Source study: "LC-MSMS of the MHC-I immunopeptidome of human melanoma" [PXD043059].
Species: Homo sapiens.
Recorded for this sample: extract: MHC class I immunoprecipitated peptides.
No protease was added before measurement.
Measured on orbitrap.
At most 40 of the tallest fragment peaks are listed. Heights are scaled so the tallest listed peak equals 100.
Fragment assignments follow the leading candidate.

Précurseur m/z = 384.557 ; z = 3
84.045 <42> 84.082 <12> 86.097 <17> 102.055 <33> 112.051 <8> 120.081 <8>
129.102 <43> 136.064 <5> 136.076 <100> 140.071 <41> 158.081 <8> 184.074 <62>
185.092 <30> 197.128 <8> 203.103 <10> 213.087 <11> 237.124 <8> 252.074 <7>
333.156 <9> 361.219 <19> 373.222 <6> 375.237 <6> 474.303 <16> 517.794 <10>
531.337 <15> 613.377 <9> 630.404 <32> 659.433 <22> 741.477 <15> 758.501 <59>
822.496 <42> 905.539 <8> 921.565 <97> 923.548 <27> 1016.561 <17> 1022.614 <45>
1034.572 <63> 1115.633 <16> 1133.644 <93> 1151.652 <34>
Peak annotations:
  361.219 y3
  474.303 y4
  630.404 y5
  758.501 y6
  921.565 y7
  1022.614 y8
  1034.572 b8
  517.794 b8 2+
  613.377 y5-NH3
  741.477 y6-NH3
  213.087 b2-H2O
  1016.561 b8-H2O
  102.055 a1
  203.103 a2
  1151.652 prec
  84.045 E-H2O immonium
  84.082 K-NH3 immonium
  86.097 L/I immonium
  136.076 Y immonium
Ranked matches:
1. ETYKRISRV (0.99)
Monoisotopic mass: 1150.6459 Da
Intensity explained: 58%
Measured neutral mass: 1150.649 Da